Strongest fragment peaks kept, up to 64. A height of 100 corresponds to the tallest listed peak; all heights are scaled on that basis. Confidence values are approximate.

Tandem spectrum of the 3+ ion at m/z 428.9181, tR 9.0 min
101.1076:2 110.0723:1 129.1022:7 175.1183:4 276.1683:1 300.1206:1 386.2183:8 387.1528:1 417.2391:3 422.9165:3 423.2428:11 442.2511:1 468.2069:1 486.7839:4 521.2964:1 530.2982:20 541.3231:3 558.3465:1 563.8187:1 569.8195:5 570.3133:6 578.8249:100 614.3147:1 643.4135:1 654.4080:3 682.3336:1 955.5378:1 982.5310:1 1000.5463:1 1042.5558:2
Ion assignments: 175.1183: y_1; 558.3465: y_4; 486.7839: y_8++; 530.2982: y_9++; 578.8249: y_10++; 386.2183: y_10+++; 614.3147: b_6; 442.2511: y_3-NH3; 541.3231: y_4-NH3; 654.4080: y_5-NH3; 955.5378: y_8-NH3; 1042.5558: y_9-NH3; 521.2964: y_9-H2O++; 569.8195: y_10-H2O++; 570.3133: y_10-NH3++; 101.1076: a_1; 422.9165: precursor-H2O+++; 423.2428: precursor-NH3+++; 300.1206: int. PSD; 387.1528: int. PSDS
Putative IDs:
* KPSDSVIVQRR - secure
Modified residues: none
Molecular formula: C54H97N19O17
Mass error: +1.2 ppm
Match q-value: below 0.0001
Protein: Large ribosomal subunit protein uL2 (rplB, B2UMT7)
Precursor neutral mass: 1283.732 Da
Residues the ladder does not order: D4-V6, V8-R10

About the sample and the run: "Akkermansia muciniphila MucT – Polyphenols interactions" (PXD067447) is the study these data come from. The sample was taken from Akkermansia muciniphila ATCC BAA-835. Recorded for this sample: strain: MucT (ATCC BAA-835); material: cells; medium: basal medium; treatment: vehicle control; time: 21 h. Proteins were digested with trypsin. Instrument used: Orbitrap Exploris 480. Fragmentation used: HCD.